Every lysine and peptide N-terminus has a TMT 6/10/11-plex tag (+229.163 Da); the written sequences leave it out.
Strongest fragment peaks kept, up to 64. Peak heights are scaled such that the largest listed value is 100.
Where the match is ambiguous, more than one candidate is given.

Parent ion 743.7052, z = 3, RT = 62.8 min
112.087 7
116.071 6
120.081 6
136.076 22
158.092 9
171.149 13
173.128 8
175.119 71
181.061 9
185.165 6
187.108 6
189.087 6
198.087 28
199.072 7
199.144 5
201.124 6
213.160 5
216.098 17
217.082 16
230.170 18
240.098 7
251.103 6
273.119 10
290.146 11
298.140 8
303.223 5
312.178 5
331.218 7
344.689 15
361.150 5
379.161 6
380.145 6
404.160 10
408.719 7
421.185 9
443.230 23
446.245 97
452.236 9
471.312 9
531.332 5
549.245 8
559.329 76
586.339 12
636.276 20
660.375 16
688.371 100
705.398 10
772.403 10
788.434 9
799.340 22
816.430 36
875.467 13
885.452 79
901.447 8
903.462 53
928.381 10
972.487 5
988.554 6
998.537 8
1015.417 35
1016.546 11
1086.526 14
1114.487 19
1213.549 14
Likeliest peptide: TDIEQSIVVSEYSQMDR
Posterior probability: 99%
Runners-up: n/a
Modified residues: only the fixed ones
Intensity explained: 86%
Protein: T-complex protein 1 subunit delta (KIW84_070236, A0A9D4VFP7)
Neutral mass: 2228.094 Da
Order taken from the database: none
Fragment assignments:
175.119,y1
290.146,y2
421.185,y3
549.245,y4
636.276,y5
799.340,y6
928.381,y7
1015.417,y8
1114.487,y9
1213.549,y10
331.218,b1
446.245,b2
559.329,b3
688.371,b4
816.430,b5
903.462,b6
1016.546,b7
158.092,y1-NH3
273.119,y2-NH3
404.160,y3-NH3
885.452,b6-H2O
998.537,b7-H2O
303.223,a1
531.332,a3
660.375,a4
788.434,a5
875.467,a6
988.554,a7
171.149,VV-CO internal
173.128,SI-CO internal
185.165,IV-CO internal
187.108,VS internal
189.087,SE-CO internal
198.087,QS-H2O internal
199.072,SE-H2O internal
199.144,VV internal
201.124,SI internal
213.160,IV internal
216.098,QS internal
217.082,SE internal
251.103,YS internal
361.150,YSQ-H2O internal
379.161,YSQ internal
380.145,SEY internal
112.087,imm. R-NH3
136.076,imm. Y
230.170,intact tag

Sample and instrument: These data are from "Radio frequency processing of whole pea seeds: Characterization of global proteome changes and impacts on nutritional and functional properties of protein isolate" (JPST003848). Sample origin: Lathyrus oleraceus subsp. oleraceus. The peptides result from digestion with trypsin. Acquisition details: instrument Q Exactive, fragmentation HCD.